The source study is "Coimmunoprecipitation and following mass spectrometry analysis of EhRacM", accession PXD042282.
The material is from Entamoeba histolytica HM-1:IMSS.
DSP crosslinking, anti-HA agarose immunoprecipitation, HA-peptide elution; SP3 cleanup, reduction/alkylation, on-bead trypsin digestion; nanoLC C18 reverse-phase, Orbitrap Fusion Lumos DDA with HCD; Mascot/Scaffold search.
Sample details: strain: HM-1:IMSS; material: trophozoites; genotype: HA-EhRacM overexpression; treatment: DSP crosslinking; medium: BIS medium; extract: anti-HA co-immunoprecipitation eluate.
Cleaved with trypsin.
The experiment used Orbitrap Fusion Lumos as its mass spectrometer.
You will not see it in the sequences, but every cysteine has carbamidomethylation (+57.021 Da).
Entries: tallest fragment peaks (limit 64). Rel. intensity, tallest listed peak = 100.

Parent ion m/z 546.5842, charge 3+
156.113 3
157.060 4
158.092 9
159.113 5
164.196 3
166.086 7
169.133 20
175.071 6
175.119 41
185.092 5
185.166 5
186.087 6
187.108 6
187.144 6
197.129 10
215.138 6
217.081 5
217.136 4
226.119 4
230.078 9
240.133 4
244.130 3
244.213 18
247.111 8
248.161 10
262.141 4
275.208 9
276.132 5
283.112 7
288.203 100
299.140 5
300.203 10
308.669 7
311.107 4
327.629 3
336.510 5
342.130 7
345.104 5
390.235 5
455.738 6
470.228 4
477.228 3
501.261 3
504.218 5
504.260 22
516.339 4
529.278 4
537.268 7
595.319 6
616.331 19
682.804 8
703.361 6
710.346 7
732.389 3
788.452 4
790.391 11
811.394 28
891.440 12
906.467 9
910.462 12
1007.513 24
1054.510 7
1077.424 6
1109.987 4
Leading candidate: SSVM[+15.9949]YYTSSPEDKK, 99%
PTMs: oxidation on M4
Formula: C70H108N16O27S
Error: +1.0 ppm
Cleavages seen: 9 of 13
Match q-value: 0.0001
Protein match: Uncharacterized protein (EHI_031390, C4M4L6)
Location: 137-150
Protein's organism: Entamoeba histolytica
Residues the ladder does not order: M4-Y5, P10-E11
Fragment matches: 275.208 (y2) | 390.235 (y3) | 616.331 (y5) | 308.669 (y5²⁺) | 703.361 (y6) | 790.391 (y7) | 891.440 (y8) | 1054.510 (y9) | 682.804 (y11²⁺) | 175.071 (b2) | 187.108 (y3-NH3²⁺) | 501.261 (y4-H2O) | 157.060 (b2-H2O)